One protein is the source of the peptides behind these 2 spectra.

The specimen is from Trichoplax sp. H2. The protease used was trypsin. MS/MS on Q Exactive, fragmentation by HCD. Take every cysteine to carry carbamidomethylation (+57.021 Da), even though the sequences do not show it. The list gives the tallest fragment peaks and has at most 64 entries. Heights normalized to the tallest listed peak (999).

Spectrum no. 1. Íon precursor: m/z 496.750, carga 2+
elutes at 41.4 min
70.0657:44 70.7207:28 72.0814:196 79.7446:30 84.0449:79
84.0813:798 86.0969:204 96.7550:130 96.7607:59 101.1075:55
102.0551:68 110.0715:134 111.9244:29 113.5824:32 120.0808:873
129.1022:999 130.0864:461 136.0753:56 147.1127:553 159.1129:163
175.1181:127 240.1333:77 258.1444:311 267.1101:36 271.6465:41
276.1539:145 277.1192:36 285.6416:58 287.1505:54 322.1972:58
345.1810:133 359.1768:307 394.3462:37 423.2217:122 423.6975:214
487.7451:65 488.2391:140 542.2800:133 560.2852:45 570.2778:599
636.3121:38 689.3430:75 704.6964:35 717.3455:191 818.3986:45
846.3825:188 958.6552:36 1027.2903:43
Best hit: FREHFEK, fairly high
Explained peaks: {"147.1127": "y1", "276.1539": "y2", "423.2217": "y3", "560.2852": "y4", "570.2778": "b4", "285.6416": "b4^2", "717.3455": "b5", "359.1768": "b5^2", "846.3825": "b6", "423.6975": "b6^2", "129.1022": "y1-H2O", "130.0864": "y1-NH3", "258.1444": "y2-H2O", "287.1505": "b2-NH3", "542.2800": "a4", "818.3986": "a6", "487.7451": "precursor-H2O^2", "488.2391": "precursor-NH3^2", "267.1101": "internal EH", "277.1192": "internal FE", "84.0449": "Imm-E-H2O", "84.0813": "Imm-K-NH3", "101.1075": "Imm-K", "102.0551": "Imm-E", "110.0715": "Imm-H", "120.0808": "Imm-F"}

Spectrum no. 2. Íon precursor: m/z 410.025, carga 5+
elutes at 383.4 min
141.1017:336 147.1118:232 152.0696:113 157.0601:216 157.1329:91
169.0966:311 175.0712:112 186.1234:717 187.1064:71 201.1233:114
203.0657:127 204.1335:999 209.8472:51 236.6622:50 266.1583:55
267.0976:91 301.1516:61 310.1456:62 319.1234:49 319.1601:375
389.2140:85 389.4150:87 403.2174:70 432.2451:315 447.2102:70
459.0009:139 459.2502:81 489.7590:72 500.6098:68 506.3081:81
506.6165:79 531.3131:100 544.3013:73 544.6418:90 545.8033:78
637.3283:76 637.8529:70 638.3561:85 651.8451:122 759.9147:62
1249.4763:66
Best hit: NVSDIDKALLHATHVIDGK, high
Explained peaks: {"147.1118": "y1", "204.1335": "y2", "319.1601": "y3", "432.2451": "y4", "531.3131": "y5", "266.1583": "y5^2", "545.8033": "y10^2", "637.8529": "y12^2", "506.6165": "y14^3", "301.1516": "b3", "187.1064": "y2-NH3", "186.1234": "a2", "175.0712": "internal SD-CO", "203.0657": "internal SD", "447.2102": "internal HATH", "638.3561": "y12^2 M+1"}

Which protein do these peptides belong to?
RRM domain-containing protein (TRIADDRAFT_5340, B3RKY0, Trichoplax adhaerens).

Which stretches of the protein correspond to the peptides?
FREHFEK (19-25), NVSDIDKALLHATHVIDGK (53-71).

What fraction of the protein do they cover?
15% (26 of 172 residues).